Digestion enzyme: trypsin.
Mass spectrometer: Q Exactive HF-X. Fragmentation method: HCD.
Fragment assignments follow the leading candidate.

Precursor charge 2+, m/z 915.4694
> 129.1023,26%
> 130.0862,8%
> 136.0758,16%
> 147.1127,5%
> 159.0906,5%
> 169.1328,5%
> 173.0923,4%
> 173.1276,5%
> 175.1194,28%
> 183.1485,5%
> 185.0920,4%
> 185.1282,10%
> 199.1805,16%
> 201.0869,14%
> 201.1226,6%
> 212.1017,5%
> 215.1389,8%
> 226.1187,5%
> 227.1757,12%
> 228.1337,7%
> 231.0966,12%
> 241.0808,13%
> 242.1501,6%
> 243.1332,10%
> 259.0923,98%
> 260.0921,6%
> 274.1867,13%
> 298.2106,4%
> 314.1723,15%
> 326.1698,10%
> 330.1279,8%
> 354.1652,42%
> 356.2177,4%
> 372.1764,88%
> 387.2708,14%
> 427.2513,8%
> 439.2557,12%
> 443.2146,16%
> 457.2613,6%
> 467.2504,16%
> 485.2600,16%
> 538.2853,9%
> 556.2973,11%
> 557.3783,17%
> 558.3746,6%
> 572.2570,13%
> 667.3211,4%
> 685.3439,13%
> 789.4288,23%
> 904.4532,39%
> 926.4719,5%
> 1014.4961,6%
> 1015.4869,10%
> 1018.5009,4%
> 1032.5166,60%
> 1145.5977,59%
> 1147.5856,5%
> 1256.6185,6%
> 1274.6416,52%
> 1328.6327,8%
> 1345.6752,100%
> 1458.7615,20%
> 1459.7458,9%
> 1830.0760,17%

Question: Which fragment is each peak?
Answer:
173.09	AE-CO internal
175.12	y1+
185.13	IA internal
199.18	LI-CO internal
201.09	AE internal
215.14	EL-CO internal
227.18	LI internal
231.10	a2+
241.08	b2-H2O+
242.15	LQ internal
243.13	EL internal
259.09	b2+
274.19	y2+
298.21	LIA internal
314.17	IAE internal
354.17	b3-H2O+
356.22	ELI internal
372.18	b3+
387.27	y3+
427.25	ELIA internal
467.25	b4-H2O+
485.26	b4+
538.29	b5-H2O+
556.30	b5+
557.38	y5+
685.34	b6+
789.43	y7+
904.45	y8+
1014.50	y9-H2O+
1015.49	y9-NH3+
1032.52	y9+
1145.60	y10+
1256.62	y11-H2O+
1274.64	y11+
1345.68	y12+
1458.76	y13+

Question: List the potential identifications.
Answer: EELIAELQDCEGLIVR
Confidence: very high

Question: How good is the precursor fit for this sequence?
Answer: Against the calculated m/z of 915.4693, the error is +0.1 ppm.

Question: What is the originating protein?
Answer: D-3-phosphoglycerate dehydrogenase (PHGDH, O43175), residues 39 to 54.

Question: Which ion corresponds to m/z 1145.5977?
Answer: m/z 1145.5977 is y10+: the last 10 residues (LQDCEGLIVR), charge 1+.

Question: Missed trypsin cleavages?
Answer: It has none.